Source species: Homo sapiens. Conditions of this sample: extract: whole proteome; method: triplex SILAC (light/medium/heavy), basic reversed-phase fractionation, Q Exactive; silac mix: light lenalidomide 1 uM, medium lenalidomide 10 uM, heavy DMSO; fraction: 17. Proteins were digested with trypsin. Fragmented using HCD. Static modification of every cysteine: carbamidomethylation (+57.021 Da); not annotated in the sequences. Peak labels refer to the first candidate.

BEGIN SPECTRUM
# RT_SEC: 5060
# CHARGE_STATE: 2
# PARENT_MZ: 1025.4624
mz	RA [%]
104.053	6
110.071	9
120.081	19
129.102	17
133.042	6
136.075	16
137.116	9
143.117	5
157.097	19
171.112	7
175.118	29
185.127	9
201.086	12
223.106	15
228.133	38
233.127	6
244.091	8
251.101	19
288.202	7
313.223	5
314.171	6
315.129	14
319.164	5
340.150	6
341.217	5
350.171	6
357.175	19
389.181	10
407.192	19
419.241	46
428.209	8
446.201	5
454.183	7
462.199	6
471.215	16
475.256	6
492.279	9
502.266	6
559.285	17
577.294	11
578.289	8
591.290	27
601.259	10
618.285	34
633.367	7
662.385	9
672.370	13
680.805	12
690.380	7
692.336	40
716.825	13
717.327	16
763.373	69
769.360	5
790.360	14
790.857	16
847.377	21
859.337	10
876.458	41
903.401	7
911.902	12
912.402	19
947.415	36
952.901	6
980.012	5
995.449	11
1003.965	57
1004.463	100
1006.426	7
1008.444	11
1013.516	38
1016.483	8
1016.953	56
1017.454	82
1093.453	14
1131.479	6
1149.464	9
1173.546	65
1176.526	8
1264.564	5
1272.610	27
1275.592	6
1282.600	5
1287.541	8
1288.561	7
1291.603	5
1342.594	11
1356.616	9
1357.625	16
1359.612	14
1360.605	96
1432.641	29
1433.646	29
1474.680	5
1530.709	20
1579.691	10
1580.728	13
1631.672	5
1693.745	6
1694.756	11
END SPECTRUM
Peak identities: [(104.05, "imm M"), (110.07, "imm H"), (120.08, "imm F"), (129.10, "a(1)"), (133.04, "imm C(cam)"), (157.10, "b(1)"), (175.12, "y(1)"), (185.13, "int LA"), (201.09, "int AE"), (228.13, "b(2)"), (244.09, "int EN"), (288.20, "y(2)"), (315.13, "int AEN"), (357.18, "b(3)"), (419.24, "y(3)"), (462.20, "int AENF"), (471.22, "b(4)"), (591.29, "y(5)"), (601.26, "b(5)-NH3"), (618.29, "b(5)"), (692.34, "y(6)"), (716.83, "y(12) 2+"), (717.33, "y(12) 2+ isotope"), (763.37, "y(7)"), (790.36, "y(13) 2+"), (790.86, "y(13) 2+ isotope"), (847.38, "y(14) 2+"), (876.46, "y(8)"), (911.90, "y(15) 2+"), (912.40, "y(15) 2+ isotope"), (947.42, "y(16) 2+"), (1013.52, "y(9)"), (1016.95, "p-NH3 2+"), (1017.45, "p-NH3 2+ isotope"), (1173.55, "y(10)"), (1272.61, "y(11)"), (1287.54, "b(10)"), (1432.64, "y(12)"), (1433.65, "y(12) isotope"), (1631.67, "b(14)"), (1693.75, "y(14)"), (1694.76, "y(14) isotope")]
Matches:
1. [Carbamyl]-LAENFCVCHLATGDMLR, very high, 99%
Formula: C85H136N26O27S3
Calculated mass: 2048.9230 Da
Share of listed intensity explained: 57%
Bonds covered: 15 of 16
Species: Homo sapiens
Observed mass: 2048.910 Da